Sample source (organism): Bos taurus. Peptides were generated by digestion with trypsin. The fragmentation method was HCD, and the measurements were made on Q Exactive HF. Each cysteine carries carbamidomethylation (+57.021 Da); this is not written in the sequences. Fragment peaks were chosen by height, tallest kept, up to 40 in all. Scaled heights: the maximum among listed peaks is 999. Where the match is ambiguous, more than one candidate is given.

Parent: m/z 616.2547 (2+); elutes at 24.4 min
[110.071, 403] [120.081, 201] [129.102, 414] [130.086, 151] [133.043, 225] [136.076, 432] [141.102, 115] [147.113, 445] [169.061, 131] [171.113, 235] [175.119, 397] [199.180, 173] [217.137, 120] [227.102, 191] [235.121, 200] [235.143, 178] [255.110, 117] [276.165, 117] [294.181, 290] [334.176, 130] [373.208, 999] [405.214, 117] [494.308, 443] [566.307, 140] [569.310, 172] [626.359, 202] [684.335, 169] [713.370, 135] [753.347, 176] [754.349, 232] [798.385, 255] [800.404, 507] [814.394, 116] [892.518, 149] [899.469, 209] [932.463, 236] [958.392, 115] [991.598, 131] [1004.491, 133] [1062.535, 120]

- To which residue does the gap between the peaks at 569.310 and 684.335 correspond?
  The gap is 115.025, which matches aspartate (D), residue mass 115.027.

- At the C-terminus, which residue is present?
  Lysine, K.

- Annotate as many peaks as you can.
  y1 +K 147.113, y2 +F 294.181, y4 +FQ 569.310, y5 +D 684.335, y6 +N 798.385, y1-H2O 129.102, y1-NH3 130.086, y3-NH3 405.214, b2-H2O 169.061, immonium F 120.081, immonium C(cam) 133.043

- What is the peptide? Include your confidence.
  EGSCNDFQFK
Assignment confidence: 99%
Next best: none in contention

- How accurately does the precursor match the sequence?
  The error is -2.2 ppm, given a calculated m/z of 616.2560.